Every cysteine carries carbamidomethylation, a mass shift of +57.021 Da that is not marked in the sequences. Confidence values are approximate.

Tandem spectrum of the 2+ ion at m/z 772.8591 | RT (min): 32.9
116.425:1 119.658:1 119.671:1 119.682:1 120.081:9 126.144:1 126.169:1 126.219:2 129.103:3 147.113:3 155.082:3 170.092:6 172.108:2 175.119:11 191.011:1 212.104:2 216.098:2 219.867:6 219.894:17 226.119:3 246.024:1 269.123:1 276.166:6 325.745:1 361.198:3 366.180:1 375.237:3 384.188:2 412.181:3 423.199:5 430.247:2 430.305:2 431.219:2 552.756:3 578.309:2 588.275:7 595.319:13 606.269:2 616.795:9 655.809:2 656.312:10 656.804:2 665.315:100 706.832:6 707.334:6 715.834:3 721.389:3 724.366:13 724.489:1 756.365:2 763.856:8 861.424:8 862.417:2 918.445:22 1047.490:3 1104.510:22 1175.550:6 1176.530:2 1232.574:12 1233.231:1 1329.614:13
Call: GGTPGAGEGHEGYVTR
Estimated probability: 0.99
Modifications: none | Formula: C64H97N21O24 | Precursor error: +1.4 ppm | Cleavages seen: 13 of 15 | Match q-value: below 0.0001 | Residues whose order the peaks leave open: G12-Y13
Annotated peaks: 175.12 = y1, 276.17 = y2, 375.24 = y3, 595.32 = y5, 724.37 = y6, 861.42 = y7, 918.45 = y8, 1047.49 = y9, 1104.51 = y10, 552.76 = y10^2, 1175.55 = y11, 588.28 = y11^2, 1232.57 = y12, 616.80 = y12^2, 1329.61 = y13, 665.32 = y13^2, 715.83 = y14^2, 216.10 = b3, 707.33 = y6-NH3, 656.31 = y13-H2O^2, 656.80 = y13-NH3^2, 706.83 = y14-H2O^2, 423.20 = b6-H2O, 763.86 = precursor-H2O^2, 155.08 = internal PG, 226.12 = internal PGA, 412.18 = internal PGAGE

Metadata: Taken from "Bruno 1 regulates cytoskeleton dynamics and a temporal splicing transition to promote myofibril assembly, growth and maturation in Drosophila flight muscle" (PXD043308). Sample from Drosophila melanogaster. Protease used: trypsin. Note that the data were acquired on Q Exactive HF with HCD fragmentation.